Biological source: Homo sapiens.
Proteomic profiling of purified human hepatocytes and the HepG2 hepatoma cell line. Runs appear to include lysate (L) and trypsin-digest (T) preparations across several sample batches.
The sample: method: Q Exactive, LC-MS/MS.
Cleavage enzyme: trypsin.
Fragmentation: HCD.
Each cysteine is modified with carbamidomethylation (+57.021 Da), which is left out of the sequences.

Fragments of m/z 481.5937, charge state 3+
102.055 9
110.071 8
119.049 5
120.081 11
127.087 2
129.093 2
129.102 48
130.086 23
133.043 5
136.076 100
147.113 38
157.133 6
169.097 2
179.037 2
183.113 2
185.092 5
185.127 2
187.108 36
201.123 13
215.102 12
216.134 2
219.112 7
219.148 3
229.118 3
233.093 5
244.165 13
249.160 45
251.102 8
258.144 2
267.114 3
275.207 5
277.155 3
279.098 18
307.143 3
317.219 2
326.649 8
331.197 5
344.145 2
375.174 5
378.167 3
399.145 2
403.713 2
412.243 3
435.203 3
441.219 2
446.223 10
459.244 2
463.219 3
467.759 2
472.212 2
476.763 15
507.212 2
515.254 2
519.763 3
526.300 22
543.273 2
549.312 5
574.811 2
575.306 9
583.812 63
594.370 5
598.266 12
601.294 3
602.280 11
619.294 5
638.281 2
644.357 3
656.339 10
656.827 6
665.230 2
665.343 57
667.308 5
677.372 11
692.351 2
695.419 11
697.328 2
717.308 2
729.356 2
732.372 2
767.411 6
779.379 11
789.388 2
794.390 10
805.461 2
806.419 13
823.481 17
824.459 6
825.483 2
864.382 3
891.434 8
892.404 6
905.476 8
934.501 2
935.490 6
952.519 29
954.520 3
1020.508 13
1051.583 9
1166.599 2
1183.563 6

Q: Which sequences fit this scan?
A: IYDVEQTRYKK
P(correct): 99%
Next best: none found

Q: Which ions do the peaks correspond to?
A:
y1	147.113
y2	275.207
y4	594.370
y5	695.419
y6	823.481
y6 2+	412.243
y7	952.519
y7 2+	476.763
y8	1051.583
y8 2+	526.300
y9 2+	583.812
y10 2+	665.343
b2	277.155
y1-H2O	129.102
y1-NH3	130.086
y6-H2O	805.461
y7-H2O	934.501
y7-NH3	935.490
y7-H2O 2+	467.759
y9-H2O 2+	574.811
y10-H2O 2+	656.339
y10-NH3 2+	656.827
b5-H2O	602.280
a2	249.160
DV-CO internal	187.108
VE-CO internal	201.123
DV internal	215.102
VE internal	229.118
YD-CO internal	251.102
YD internal	279.098
DVE internal	344.145
YDV internal	378.167
EQTR internal	515.254
TRYK internal	549.312
Imm-E	102.055
Imm-Y	136.076

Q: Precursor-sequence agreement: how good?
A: The expected m/z is 481.5928, making the error +1.9 ppm.